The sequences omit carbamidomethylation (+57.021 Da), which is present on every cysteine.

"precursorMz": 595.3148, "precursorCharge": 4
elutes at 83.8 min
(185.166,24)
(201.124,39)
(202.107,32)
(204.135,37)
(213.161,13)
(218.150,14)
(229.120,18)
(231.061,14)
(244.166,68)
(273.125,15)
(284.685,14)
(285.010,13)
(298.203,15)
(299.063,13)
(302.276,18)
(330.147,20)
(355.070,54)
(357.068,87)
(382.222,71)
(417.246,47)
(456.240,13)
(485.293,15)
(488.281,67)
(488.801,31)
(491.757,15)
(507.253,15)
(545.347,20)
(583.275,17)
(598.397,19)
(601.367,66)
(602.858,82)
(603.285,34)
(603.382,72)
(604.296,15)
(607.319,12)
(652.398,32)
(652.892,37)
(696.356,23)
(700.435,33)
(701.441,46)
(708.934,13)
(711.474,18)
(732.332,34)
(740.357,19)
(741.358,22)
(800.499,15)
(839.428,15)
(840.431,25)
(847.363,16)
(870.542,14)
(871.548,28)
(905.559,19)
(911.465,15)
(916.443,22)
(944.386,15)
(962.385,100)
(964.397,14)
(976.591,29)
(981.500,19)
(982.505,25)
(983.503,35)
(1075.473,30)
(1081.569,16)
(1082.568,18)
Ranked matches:
  MRSLDEN(+0.98)DLVDIAGHILLQPK - 99%
Modifications: deamidation on N7; Formula: C103H172N28O34S; Calculated monoisotopic mass: 2377.2311 Da; Precursor error: -0.4 ppm; Cleavages seen: 12 of 20; Protein: Photosystem II extrinsic protein V (psbV, D1J771); Precursor neutral mass: 2377.230 Da; Order not shown by the fragments: M1-D5, G14-H15, L17-Q19, P20-K21
Interpreted peaks:
y2 244.166
y9^2 488.801
y10^2 545.347
y5 598.397
y11^2 602.858
b5 603.285
y12^2 652.398
y13^2 708.934
y6 711.474
b6 732.332
b7 847.363
y8 905.559
b8-18 944.386
b8 962.385
y9 976.591
b9 1075.473

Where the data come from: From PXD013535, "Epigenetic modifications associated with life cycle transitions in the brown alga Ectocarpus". The sample originates from Ectocarpus siliculosus. The sample: strain: Ec32; material: histones from isolated nuclei; extract: acid-extracted histones, SDS-PAGE gel band, protease digest. Digestion enzyme: trypsin. The mass spectrometer used was Q Exactive HF-X, with HCD as the fragmentation method.